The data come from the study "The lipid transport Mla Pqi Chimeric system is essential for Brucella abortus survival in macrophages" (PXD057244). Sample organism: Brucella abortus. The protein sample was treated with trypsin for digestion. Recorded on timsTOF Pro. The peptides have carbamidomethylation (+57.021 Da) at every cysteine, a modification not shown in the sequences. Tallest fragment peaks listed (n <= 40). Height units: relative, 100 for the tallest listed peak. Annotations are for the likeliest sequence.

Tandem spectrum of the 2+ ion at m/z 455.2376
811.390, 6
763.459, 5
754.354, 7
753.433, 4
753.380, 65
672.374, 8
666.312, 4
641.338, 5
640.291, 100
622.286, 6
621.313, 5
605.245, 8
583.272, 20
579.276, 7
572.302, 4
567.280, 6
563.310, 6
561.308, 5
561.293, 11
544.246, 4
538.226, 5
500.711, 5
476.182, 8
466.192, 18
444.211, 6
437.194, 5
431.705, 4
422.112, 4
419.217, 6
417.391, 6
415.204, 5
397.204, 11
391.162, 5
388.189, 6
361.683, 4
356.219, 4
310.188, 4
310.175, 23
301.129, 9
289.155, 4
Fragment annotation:
310.175 → y2
397.204 → y3
583.272 → y5
640.291 → y6
753.380 → y7
622.286 → y6-H2O
Matches:
- GVLGEGSYK, firm, 99%
Molecular formula: C40H64N10O14
Calculated monoisotopic mass: 908.4603 Da
Bonds covered: 5 of 8
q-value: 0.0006
Measured neutral mass: 908.461 Da